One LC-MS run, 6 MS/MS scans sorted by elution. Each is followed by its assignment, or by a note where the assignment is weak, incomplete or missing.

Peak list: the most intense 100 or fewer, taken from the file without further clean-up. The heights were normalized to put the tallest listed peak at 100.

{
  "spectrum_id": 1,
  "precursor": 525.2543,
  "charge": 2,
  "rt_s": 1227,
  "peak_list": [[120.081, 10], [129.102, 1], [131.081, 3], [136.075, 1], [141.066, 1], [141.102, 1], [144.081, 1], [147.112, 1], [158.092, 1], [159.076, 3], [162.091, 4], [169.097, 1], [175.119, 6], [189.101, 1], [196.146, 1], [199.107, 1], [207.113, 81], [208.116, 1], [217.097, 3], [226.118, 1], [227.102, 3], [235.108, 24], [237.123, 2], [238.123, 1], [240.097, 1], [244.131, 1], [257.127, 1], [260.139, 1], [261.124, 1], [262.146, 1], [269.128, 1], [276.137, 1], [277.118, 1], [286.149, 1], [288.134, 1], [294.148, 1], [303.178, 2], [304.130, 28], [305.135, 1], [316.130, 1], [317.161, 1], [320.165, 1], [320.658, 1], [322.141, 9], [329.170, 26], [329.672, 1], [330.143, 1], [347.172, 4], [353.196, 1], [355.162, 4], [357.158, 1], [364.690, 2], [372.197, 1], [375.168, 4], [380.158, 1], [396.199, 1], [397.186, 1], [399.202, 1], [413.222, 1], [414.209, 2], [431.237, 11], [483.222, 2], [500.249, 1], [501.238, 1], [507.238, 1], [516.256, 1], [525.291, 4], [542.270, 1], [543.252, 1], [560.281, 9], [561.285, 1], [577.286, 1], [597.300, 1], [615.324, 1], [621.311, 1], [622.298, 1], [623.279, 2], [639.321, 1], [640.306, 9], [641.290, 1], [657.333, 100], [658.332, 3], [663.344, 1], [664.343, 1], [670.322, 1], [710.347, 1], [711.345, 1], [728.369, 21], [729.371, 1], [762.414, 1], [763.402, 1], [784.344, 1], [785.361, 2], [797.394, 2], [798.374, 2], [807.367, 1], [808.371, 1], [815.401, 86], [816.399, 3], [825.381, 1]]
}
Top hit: SFSAPEQQR
Probability: 99%
Theoretical neutral mass: 1048.4938 Da | Backbone bonds with an ion: 7 of 8 | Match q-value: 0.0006 | Protein match: Catalase (Cat, P24270) | Termini: one end was not made by the enzyme | Stretches of unproven order: S1-F2
Ions assigned: imm(F) at 120.081 | internal SA-CO at 131.081 | internal SA-H2O at 141.066 | internal AP-CO at 141.102 | y1-NH3 at 158.092 | internal SA at 159.076 | internal AP at 169.097 | y1 at 175.119 | internal PE-CO at 199.107 | a2 at 207.113 | a2 M+1 at 208.116 | b2-H2O at 217.097 | internal PE at 227.102 | b2 at 235.108 | internal QQ at 257.127 | y2-NH3 at 286.149 | a3 at 294.148 | y2 at 303.178 | b3-H2O at 304.130 | b3-H2O M+1 at 305.135 | y5-H2O 2+ at 320.165 | y5-NH3 2+ at 320.658 | b3 at 322.141 | y5 2+ at 329.170 | y5 2+ M+1 at 329.672 | internal PEQ at 355.162 | y6 2+ at 364.690 | b4-H2O at 375.168 | y7-H2O 2+ at 399.202 | y3-NH3 at 414.209 | y3 at 431.237 | internal PEQQ at 483.222 | y4-H2O at 542.270 | y4-NH3 at 543.252 | y4 at 560.281 | y4 M+1 at 561.285 | y5-H2O at 639.321 | y5-NH3 at 640.306 | y5 at 657.333 | y5 M+1 at 658.332 | y6-NH3 at 711.345 | y6 at 728.369 | y6 M+1 at 729.371 | y7-H2O at 797.394 | y7-NH3 at 798.374 | y7 at 815.401 | y7 M+1 at 816.399

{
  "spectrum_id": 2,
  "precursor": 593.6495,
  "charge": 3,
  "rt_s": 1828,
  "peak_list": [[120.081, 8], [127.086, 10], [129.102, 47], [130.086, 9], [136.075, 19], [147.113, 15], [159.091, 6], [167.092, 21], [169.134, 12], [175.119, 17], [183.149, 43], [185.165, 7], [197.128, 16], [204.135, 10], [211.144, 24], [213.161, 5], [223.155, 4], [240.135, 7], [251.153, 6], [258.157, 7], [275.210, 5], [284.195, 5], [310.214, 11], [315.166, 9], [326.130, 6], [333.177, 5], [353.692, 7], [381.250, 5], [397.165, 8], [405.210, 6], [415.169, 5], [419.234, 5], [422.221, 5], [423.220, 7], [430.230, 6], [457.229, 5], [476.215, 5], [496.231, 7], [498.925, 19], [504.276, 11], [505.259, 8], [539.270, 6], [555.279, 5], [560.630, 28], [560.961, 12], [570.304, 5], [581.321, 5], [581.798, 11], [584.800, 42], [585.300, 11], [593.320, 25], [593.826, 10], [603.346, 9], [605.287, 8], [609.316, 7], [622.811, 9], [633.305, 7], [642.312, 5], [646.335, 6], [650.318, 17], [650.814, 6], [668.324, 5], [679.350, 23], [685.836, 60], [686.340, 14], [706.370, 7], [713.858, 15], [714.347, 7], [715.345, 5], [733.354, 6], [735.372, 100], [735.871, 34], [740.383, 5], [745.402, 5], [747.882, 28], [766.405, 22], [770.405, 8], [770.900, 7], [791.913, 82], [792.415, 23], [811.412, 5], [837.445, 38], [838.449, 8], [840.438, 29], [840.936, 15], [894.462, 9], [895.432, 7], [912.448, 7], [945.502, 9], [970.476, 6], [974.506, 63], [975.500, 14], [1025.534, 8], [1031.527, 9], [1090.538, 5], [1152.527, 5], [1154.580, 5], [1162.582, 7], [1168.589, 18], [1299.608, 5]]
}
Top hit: VPLVAMH[+57.0215]HAYVVTER
Probability: 60%
Alternative assignments: VPLVAMHH[+57.0215]AYVVTER, 15%
The doubt is over which residue is modified.
Ions assigned under the best match: imm(Y) at 136.075 | a2 at 169.134 | y1 at 175.119 | internal PL-CO at 183.149 | internal LV-CO at 185.165 | b2 at 197.128 | internal PL at 211.144 | internal LV at 213.161 | internal LVA at 284.195 | b3 at 310.214 | internal MH[+57.0215] at 326.130 | internal PLVA at 381.250 | internal AMH[+57.0215] at 397.165 | y3 at 405.210 | y7 2+ at 419.234 | internal VAMH[+57.0215] at 496.231 | y4 at 504.276 | y14 3+ at 560.630 | y14 3+ M+1 at 560.961 | y9 2+ at 584.800 | y9 2+ M+1 at 585.300 | y5 at 603.346 | y10 2+ at 650.318 | y10 2+ M+1 at 650.814 | y11 2+ at 685.836 | y11 2+ M+1 at 686.340 | internal PLVAMH[+57.0215] at 706.370 | y12 2+ at 735.372 | y12 2+ M+1 at 735.871 | y6 at 766.405 | y13 2+ at 791.913 | y13 2+ M+1 at 792.415 | y7 at 837.445 | y7 M+1 at 838.449 | y14 2+ at 840.438 | y14 2+ M+1 at 840.936 | y8 at 974.506 | y9 at 1168.589

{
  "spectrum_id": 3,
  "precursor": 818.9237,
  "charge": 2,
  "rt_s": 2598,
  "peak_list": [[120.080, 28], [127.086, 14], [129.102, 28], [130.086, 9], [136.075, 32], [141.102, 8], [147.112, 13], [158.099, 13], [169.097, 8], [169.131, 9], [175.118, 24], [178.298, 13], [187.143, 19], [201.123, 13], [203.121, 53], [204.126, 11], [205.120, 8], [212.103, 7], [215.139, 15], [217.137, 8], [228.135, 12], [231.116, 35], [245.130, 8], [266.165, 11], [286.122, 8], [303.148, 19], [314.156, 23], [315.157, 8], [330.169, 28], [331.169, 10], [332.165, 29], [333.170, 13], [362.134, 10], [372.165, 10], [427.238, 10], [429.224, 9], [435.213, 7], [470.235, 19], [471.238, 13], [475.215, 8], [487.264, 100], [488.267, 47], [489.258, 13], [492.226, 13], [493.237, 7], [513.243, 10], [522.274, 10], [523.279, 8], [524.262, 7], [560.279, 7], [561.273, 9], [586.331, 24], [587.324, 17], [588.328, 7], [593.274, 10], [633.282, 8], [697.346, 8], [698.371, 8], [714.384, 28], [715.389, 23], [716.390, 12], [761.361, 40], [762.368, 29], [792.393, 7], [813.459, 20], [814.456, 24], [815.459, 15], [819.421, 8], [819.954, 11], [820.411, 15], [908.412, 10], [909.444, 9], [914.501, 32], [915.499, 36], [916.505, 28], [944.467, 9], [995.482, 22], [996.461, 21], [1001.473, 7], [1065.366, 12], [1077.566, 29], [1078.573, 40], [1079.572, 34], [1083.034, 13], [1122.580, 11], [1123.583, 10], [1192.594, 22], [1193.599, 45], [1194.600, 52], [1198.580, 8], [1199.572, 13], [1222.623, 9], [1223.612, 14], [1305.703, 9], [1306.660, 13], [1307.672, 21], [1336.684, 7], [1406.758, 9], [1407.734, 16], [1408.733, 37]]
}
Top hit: MVTLDYTVQVPGTGR
Probability: 99%
Theoretical neutral mass: 1635.8290 Da | Backbone bonds with an ion: 10 of 14 | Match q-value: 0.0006 | Protein match: Glycine N-methyltransferase (Gnmt, Q9QXF8) | Termini: one end was not made by the enzyme | Stretches of unproven order: M1-V2, P11-G14
Ions assigned: imm(Y) at 136.075 | y1 at 175.118 | a2 at 203.121 | a2 M+1 at 204.126 | b2 at 231.116 | b3-H2O at 314.156 | b3-H2O M+1 at 315.157 | internal TLD at 330.169 | internal TLD M+1 at 331.169 | b3 at 332.165 | b3 M+1 at 333.170 | b4-H2O at 427.238 | y5-NH3 at 470.235 | y5 at 487.264 | y5 M+1 at 488.267 | b5 at 560.279 | y6 at 586.331 | y7 at 714.384 | y7 M+1 at 715.389 | y7 M+2 at 716.390 | y8 at 813.459 | y9 at 914.501 | y9 M+1 at 915.499 | y9 M+2 at 916.505 | y10 at 1077.566 | y11 at 1192.594 | y12 at 1305.703

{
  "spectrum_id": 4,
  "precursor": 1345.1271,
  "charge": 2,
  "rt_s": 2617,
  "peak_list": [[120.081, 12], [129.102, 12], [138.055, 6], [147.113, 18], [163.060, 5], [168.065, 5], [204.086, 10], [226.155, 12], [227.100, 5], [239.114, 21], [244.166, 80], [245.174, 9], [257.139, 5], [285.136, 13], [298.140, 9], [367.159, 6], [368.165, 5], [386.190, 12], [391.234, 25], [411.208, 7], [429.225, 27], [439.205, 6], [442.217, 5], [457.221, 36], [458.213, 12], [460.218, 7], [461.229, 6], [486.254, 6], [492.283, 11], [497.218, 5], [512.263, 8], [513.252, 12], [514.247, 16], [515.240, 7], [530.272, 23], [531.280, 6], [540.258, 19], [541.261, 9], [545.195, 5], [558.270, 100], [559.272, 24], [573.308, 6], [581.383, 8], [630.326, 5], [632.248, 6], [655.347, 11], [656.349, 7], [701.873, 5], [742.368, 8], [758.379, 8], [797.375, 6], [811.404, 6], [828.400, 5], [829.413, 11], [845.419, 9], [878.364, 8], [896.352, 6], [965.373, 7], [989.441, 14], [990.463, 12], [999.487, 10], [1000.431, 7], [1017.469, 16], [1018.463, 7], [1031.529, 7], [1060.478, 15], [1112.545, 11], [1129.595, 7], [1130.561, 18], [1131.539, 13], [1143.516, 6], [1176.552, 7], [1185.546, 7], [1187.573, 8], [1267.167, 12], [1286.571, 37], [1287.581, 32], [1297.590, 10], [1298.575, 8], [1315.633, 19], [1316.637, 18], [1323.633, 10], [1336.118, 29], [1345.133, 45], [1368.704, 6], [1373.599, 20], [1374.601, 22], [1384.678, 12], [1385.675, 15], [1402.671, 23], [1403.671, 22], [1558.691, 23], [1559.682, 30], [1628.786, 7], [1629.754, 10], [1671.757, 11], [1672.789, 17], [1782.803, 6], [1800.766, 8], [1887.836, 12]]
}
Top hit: ATFHTPFSQLGQSPEAC[+57.0215]SSYTFPK at M+1
Probability: 99%
Theoretical neutral mass: 2687.2326 Da | Backbone bonds with an ion: 16 of 23 | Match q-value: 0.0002 | Protein match: Enoyl-CoA delta isomerase 2 (Eci2, Q9WUR2) | Stretches of unproven order: A1-H4, P6-Q9, P14-E15
Ions assigned: imm(F) at 120.081 | y1-H2O at 129.102 | y1 at 147.113 | y2-H2O at 226.155 | internal HT at 239.114 | y2 at 244.166 | internal FH-CO at 257.139 | internal FH at 285.136 | internal PEA at 298.140 | y3 at 391.234 | a4 at 429.225 | b4-H2O at 439.205 | b4 at 457.221 | internal PFSQ at 460.218 | y4 at 492.283 | a5 at 530.272 | a5 M+1 at 531.280 | b5-H2O at 540.258 | b5-H2O M+1 at 541.261 | b5 at 558.270 | b5 M+1 at 559.272 | internal PFSQLG at 630.326 | y5 at 655.347 | y5 M+1 at 656.349 | y6 at 742.368 | y7-H2O at 811.404 | y7 at 829.413 | y8 at 989.441 | b9-H2O at 999.487 | b9 at 1017.469 | y9 at 1060.478 | b10-H2O at 1112.545 | b10 at 1130.561 | y21-NH3 2+ at 1176.552 | b11 at 1187.573 | y11 at 1286.571 | y11 M+1 at 1287.581 | b12 at 1315.633 | b12 M+1 at 1316.637 | parent-NH3 2+ at 1336.118 | y12 at 1373.599 | y12 M+1 at 1374.601 | b13-H2O at 1384.678 | b13-NH3 at 1385.675 | b13 at 1402.671 | b13 M+1 at 1403.671 | y14 at 1558.691 | y14 M+1 at 1559.682 | b15 at 1628.786 | y15 at 1671.757 | y16-NH3 at 1782.803

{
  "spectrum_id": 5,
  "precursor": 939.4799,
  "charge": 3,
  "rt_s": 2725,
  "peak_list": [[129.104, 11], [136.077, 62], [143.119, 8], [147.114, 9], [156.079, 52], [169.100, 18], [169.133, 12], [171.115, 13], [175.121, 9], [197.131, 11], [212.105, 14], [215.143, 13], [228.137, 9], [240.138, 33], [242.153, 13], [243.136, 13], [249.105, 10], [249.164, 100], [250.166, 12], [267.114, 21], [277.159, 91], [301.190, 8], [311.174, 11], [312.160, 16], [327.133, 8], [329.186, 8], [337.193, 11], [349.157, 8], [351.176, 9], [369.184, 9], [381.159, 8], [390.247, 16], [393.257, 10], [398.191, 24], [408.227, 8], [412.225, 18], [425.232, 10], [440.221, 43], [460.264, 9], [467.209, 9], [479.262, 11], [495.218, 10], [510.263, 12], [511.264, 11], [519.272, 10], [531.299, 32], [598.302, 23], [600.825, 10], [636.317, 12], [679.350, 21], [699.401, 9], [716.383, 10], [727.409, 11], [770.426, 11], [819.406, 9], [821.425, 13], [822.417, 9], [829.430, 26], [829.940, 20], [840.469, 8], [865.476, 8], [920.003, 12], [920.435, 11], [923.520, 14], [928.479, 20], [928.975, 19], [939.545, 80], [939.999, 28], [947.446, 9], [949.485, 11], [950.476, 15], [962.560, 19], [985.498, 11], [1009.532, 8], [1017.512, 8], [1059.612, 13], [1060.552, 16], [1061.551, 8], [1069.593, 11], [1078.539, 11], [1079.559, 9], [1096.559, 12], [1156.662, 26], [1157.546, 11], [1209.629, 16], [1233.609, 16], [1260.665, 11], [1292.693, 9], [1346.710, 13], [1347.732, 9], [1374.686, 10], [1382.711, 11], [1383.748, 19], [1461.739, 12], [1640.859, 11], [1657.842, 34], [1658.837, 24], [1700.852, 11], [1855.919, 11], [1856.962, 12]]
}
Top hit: LYLEGTGINPTPVDLHEQQLSLNQH
Probability: 90%
Theoretical neutral mass: 2815.4141 Da | Backbone bonds with an ion: 11 of 24 | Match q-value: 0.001 | Protein match: NAD kinase 2, mitochondrial (Nadk2, Q8C5H8) | Termini: one end was not made by the enzyme | Stretches of unproven order: L1-Y2, E4-I8, P10-T11, P12-V13, E17-L20, S21-Q24
Ions assigned: imm(Y) at 136.077 | y1 at 156.079 | a2 at 249.164 | a2 M+1 at 250.166 | y2-NH3 at 267.114 | b2 at 277.159 | internal QLS-H2O at 311.174 | internal PVD at 312.160 | internal QLS at 329.186 | y3-NH3 at 381.159 | b3 at 390.247 | internal PTPVD at 510.263 | y5 at 598.302 | b7-H2O at 716.383 | y7-H2O at 821.425 | y7-NH3 at 822.417 | y14 2+ at 829.430 | y16 2+ at 928.479 | y16 2+ M+1 at 928.975 | y8-H2O at 949.485 | y8-NH3 at 950.476 | y17 2+ at 985.498 | y9-H2O at 1078.539 | y9 at 1096.559 | y10 at 1233.609 | y11 at 1346.710 | y12 at 1461.739 | y14 at 1657.842 | y14 M+1 at 1658.837 | y16 at 1855.919

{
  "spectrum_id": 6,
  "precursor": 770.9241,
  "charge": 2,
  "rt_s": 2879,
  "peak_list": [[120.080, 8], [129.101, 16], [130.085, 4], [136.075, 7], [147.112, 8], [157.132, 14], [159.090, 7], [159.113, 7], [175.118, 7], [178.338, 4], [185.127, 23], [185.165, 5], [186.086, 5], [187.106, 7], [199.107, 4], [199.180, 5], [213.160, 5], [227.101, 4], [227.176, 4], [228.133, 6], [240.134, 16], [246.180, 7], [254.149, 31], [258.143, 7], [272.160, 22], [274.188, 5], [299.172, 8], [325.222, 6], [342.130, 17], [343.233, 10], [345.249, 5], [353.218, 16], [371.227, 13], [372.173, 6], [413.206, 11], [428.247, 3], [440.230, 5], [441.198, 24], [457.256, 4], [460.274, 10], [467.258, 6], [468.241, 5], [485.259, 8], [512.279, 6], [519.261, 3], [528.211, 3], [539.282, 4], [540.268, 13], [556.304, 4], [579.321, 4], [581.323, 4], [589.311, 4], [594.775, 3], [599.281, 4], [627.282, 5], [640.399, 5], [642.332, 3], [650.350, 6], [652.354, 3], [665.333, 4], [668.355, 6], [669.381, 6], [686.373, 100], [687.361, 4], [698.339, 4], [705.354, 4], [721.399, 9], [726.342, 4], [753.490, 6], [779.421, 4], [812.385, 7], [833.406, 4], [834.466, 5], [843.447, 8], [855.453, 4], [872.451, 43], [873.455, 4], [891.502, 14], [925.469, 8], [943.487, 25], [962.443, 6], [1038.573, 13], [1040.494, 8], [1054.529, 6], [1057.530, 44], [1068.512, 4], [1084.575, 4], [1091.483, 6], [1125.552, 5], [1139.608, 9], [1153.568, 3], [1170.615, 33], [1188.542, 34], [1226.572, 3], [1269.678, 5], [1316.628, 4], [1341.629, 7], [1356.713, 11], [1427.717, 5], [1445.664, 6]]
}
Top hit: IASVLNAWPEDVVK
Probability: 99%
Theoretical neutral mass: 1539.8297 Da | Backbone bonds with an ion: 12 of 13 | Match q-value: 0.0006 | Protein match: NADP-dependent malic enzyme (Me1, P06801) | Termini: one end was not made by the enzyme | Stretches of unproven order: I1-A2
Ions assigned: y1-H2O at 129.101 | y1-NH3 at 130.085 | y1 at 147.112 | a2 at 157.132 | imm(W) at 159.090 | internal SV-CO at 159.113 | b2 at 185.127 | internal VL-CO at 185.165 | internal NA at 186.086 | internal SV at 187.106 | internal PE-CO at 199.107 | internal VL at 213.160 | internal PE at 227.101 | internal LN at 228.133 | internal ASV-H2O at 240.134 | y2 at 246.180 | b3-H2O at 254.149 | internal ASV at 258.143 | b3 at 272.160 | internal LNA at 299.172 | internal PED at 342.130 | a4 at 343.233 | y3 at 345.249 | b4-H2O at 353.218 | b4 at 371.227 | internal PEDV at 441.198 | y4 at 460.274 | internal WPED at 528.211 | internal PEDVV at 540.268 | b6-NH3 at 581.323 | y5 at 589.311 | y6-H2O at 668.355 | b7 at 669.381 | y6 at 686.373 | y7 at 872.451 | y7 M+1 at 873.455 | y8-H2O at 925.469 | y8 at 943.487 | y9-NH3 at 1040.494 | y9 at 1057.530 | y10 at 1170.615 | y11 at 1269.678 | y12 at 1356.713

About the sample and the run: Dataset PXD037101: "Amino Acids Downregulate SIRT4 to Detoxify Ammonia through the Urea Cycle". Species sampled: Mus musculus. The proteins underwent trypsin digestion. Data were collected with HCD fragmentation on Orbitrap Fusion Lumos.